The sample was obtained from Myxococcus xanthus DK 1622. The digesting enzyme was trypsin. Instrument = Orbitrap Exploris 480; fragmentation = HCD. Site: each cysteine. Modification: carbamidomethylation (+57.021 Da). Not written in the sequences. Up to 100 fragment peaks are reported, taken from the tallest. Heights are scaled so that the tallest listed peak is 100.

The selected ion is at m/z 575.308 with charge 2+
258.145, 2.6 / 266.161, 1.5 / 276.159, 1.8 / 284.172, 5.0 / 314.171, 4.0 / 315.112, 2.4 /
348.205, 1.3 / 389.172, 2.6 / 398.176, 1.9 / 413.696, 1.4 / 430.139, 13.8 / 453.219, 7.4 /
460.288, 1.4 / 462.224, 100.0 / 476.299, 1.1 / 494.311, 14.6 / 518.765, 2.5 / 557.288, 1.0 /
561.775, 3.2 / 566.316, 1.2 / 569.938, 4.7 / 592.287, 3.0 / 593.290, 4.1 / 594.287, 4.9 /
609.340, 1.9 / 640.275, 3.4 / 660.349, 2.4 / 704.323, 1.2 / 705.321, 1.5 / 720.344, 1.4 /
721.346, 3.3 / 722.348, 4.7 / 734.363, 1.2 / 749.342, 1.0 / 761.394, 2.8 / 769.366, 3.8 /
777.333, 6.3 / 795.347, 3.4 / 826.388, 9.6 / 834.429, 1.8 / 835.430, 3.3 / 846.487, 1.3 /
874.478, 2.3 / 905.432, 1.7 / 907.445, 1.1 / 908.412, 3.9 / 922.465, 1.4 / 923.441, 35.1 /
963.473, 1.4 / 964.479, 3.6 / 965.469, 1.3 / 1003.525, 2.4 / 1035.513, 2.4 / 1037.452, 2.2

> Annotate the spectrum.
y2 (284.17), y4 (494.31), y5 (609.34), y6 (769.37), y7 (826.39), y7++ (413.70), y8 (923.44), y8++ (462.22), y9++ (518.77), y2-H2O (266.16), y4-H2O (476.30), y8-H2O (905.43), y8-H2O++ (453.22), int(PGC) (315.11), int(PLH) (348.21), int(PGCD) (430.14), int(PGCDPL) (640.28)

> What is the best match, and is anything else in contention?
LLPGCDPLHK
Estimated confidence: secure, 99%

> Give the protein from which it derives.
ATP-dependent zinc metalloprotease FtsH (ftsH, Q1D491), residues 427 to 436.